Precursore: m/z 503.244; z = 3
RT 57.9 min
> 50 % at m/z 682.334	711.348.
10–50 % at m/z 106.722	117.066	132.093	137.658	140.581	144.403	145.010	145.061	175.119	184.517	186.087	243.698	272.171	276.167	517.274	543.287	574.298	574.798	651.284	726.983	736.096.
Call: SGSENELRDMITR
Confidence: highly likely
Chemical formula: C59H102N20O24S
Bonds covered: 5 of 12
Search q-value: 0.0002
Neutral mass: 1506.710 Da
Residues whose order the peaks leave open: S1-G2, S3-E4, E6-I11
Assignments:
| m/z | ion |
|---|---|
| 117.066 | a2 |
| 145.061 | b2 |
| 175.119 | y1 |
| 276.167 | y2 |
| 517.274 | y8^2 |
| 574.298 | y9^2 |
| 574.798 | y9^2 isotope |
| 682.334 | y11^2 |

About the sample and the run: The analysed material came from Sparus aurata. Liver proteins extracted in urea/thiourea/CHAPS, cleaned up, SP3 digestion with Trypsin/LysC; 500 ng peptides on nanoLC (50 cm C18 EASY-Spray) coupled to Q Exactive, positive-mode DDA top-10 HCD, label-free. The digest was prepared with trypsin. The instrument used was Q Exactive.